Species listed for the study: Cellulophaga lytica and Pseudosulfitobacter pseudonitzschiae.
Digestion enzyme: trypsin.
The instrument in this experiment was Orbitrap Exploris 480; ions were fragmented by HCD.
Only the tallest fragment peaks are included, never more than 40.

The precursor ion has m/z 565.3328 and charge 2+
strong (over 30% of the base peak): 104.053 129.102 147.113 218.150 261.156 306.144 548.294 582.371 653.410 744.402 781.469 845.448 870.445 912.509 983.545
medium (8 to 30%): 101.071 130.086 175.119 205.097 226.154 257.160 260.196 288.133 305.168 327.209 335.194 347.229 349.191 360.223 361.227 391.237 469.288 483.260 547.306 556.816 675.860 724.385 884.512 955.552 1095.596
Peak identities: 147.113 y1 +K; 218.150 y2 +A; 349.191 y3 +M; 469.288 b4; 582.371 b5 +L; 653.410 b6 +A; 327.209 b6²⁺; 781.469 b7 +Q; 391.237 b7²⁺; 912.509 b8 +M; 983.545 b9 +A; 129.102 y1-H2O; 130.086 y1-NH3; 884.512 a8; 955.552 a9; 556.816 parent-NH3²⁺; 101.071 immonium Q; 104.053 immonium M
Candidates, best first: {"RNVVLAQMAK": 0.99}
Modified residues: none
Calculated monoisotopic mass: 1128.6437 Da
Matched intensity: 53%
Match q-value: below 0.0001
Residues the ladder does not order: R1-V4